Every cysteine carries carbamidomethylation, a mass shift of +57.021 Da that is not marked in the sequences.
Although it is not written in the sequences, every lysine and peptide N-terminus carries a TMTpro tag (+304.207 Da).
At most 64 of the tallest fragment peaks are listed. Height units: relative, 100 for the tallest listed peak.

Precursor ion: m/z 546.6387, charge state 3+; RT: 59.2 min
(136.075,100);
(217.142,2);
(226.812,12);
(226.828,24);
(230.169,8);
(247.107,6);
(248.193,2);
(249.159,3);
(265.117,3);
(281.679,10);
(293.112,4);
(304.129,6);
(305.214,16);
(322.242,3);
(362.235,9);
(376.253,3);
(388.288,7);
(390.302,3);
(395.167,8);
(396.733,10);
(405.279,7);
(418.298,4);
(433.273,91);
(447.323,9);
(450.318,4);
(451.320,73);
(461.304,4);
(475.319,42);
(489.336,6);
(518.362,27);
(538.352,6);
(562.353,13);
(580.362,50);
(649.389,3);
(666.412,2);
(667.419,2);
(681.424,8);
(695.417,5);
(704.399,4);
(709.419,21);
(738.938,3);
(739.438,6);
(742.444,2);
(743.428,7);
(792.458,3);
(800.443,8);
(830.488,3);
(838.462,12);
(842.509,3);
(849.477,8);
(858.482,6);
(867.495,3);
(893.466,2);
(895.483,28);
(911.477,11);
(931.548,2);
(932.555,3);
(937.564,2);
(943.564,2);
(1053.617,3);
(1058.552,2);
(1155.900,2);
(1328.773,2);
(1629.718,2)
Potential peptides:
1. QLYT(fo)GYEK	very likely
Formula: C63[13C]14H118N12[15N]4O22
Theoretical neutral mass: 1636.8958 Da
Precursor error: -0.9 ppm
Share of listed intensity explained: 66%
Cleavages seen: 6 of 7
Peak assignments:
imm. Y 136.075
b1 433.273
y1 451.320
y2 580.362
b5 895.483
a2 518.362
b3 709.419
intact tag 305.214
y2-H2O 562.353
b4 838.462
y5-H2O 911.477
y2-H2O^2+ 281.679
a3 681.424
y4 800.443
a1 405.279
y3 743.428
int(YT(fo)) 293.112
int(YT(fo)-CO) 265.117
b6 1058.552

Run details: Protease for the digest: trypsin. Instrument of acquisition: Orbitrap Fusion Lumos.